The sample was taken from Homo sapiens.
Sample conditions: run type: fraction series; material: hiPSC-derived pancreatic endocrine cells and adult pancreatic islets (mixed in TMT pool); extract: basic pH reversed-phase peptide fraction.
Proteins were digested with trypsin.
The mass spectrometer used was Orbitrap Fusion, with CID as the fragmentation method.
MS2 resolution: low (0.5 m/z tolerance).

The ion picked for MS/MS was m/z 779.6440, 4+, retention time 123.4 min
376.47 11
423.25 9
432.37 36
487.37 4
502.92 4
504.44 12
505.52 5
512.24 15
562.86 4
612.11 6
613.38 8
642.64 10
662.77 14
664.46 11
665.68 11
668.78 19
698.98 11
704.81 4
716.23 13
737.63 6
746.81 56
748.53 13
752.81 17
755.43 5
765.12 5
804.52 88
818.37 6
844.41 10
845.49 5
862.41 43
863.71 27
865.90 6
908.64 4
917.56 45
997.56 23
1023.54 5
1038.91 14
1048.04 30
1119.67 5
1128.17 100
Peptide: [TMT6plex]-VFEK[TMT6plex]DFGPIDPEC[Carbamidomethyl]TC[Carbamidomethyl]PTC[Carbamidomethyl]QK[TMT6plex] - secure, 99%
Mods: a TMT 6/10/11-plex tag on the N-terminus, a TMT 6/10/11-plex tag on K4, carbamidomethylation on C13, carbamidomethylation on C15, carbamidomethylation on C18 and a TMT 6/10/11-plex tag on K20 | Theoretical neutral mass: 3114.5433 Da | Precursor error: +1.2 ppm | Backbone bonds with an ion: 7 of 19 | Taxon: Homo sapiens | Measured neutral mass: 3114.547 Da
Interpreted peaks: 376.47 y1, 504.44 y2, 664.46 y3, 862.41 y5, 642.64 y8²⁺, 755.43 y10²⁺, 746.81 b9²⁺, 487.37 y2-NH3, 748.53 y4-NH3, 1038.91 b14-H2O²⁺, 844.41 y5-H2O or b11-NH3²⁺, 505.52 y2 iso1